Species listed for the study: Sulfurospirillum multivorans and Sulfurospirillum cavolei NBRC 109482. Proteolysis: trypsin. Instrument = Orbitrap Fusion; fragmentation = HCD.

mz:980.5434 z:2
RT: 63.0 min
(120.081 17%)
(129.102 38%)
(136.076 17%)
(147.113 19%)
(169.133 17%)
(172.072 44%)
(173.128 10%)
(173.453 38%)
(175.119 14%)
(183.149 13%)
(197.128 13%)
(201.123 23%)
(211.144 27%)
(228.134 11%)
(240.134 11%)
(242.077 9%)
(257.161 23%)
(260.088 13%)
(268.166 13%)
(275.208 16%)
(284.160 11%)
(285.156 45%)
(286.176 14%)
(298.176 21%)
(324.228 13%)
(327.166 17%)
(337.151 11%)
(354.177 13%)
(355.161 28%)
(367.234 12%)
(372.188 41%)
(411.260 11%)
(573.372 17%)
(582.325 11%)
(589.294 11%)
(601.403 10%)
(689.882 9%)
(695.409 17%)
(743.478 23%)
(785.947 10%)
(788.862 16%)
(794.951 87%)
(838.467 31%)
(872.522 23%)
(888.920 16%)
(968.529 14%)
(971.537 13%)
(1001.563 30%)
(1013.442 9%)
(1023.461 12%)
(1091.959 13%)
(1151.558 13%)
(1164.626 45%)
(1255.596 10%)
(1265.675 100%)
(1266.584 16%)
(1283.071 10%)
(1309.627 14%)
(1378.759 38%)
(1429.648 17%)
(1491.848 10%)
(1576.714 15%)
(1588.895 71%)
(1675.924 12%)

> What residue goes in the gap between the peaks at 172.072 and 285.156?
The distance between the peaks is 113.084, which fits the residue mass of leucine or isoleucine (L/I), 113.084.

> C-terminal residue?
K, lysine.

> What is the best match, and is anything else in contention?
1. GNISPLLTYEEGINALKK (0.99)

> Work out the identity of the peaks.
m/z 129.102: y1-H2O
m/z 136.076: Y immonium
m/z 147.113: y1
m/z 172.072: b2
m/z 173.128: internal IS-CO
m/z 183.149: internal PL-CO
m/z 201.123: internal IS
m/z 211.144: internal PL
m/z 228.134: internal NI
m/z 257.161: a3
m/z 275.208: y2
m/z 285.156: b3
m/z 298.176: internal ISP
m/z 324.228: internal PLL
m/z 354.177: b4-H2O
m/z 355.161: b4-NH3
m/z 372.188: b4
m/z 411.260: internal ISPL
m/z 573.372: y5
m/z 582.325: b6
m/z 689.882: y12^2
m/z 695.409: b7
m/z 743.478: y7
m/z 785.947: y14-H2O^2
m/z 794.951: y14^2
m/z 838.467: y15^2
m/z 872.522: y8
m/z 971.537: precursor-H2O^2
m/z 1001.563: y9
m/z 1164.626: y10
m/z 1265.675: y11
m/z 1378.759: y12
m/z 1491.848: y13
m/z 1588.895: y14
m/z 1675.924: y15

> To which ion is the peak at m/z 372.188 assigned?
The ion at m/z 372.188 is b4, corresponding to the first 4 residues (GNIS), charge 1+.

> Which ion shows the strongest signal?
The ion y11 accounts for m/z 1265.675: the last 11 residues (TYEEGINALKK), charge 1+.

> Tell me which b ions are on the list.
b2, b3, b4, b6 and b7.

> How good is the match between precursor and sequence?
A theoretical m/z of 980.5411 puts the error at +2.3 ppm.